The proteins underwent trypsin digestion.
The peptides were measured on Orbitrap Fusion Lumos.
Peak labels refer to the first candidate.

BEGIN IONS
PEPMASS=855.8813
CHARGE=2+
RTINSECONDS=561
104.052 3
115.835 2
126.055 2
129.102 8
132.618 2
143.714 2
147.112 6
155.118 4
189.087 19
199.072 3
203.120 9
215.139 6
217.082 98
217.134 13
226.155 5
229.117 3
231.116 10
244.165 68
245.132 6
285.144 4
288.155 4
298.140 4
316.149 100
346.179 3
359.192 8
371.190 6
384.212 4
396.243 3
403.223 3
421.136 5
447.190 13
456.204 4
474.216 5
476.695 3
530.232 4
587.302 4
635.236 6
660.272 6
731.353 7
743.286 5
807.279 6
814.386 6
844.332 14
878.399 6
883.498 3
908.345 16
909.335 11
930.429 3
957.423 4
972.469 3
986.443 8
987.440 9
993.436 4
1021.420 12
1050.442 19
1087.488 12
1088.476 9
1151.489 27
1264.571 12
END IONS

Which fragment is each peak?
104.052 = immonium M | 129.102 = y1-H2O | 147.112 = y1 | 189.087 = a2 | 199.072 = b2-H2O | 203.120 = VM-CO internal | 215.139 = LT internal | 217.082 = b2 | 226.155 = y2-H2O | 229.117 = EV internal | 231.116 = VM internal | 244.165 = y2 | 245.132 = ML internal | 288.155 = a3 | 298.140 = b3-H2O | 316.149 = b3 | 346.179 = MLT internal | 359.192 = y3 | 421.136 = TGDM[Oxidation] internal | 447.190 = b4 | 456.204 = y4-H2O | 474.216 = y4 | 587.302 = y5 | 731.353 = y7 | 878.399 = y8 | 986.443 = y10-CH4SO | 987.440 = y10-CH4SO iso1 | 1050.442 = y10 | 1087.488 = y11-CH4SO | 1151.489 = y11 | 1264.571 = y12

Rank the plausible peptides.
SEVMLTGDM[Oxidation]GSLDDPK, 99%

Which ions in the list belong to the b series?
b2, b3 and b4.

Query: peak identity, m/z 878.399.
m/z: 878.399 | Ion: y8 | Description: the last 8 residues (MGSLDDPK), charge 1+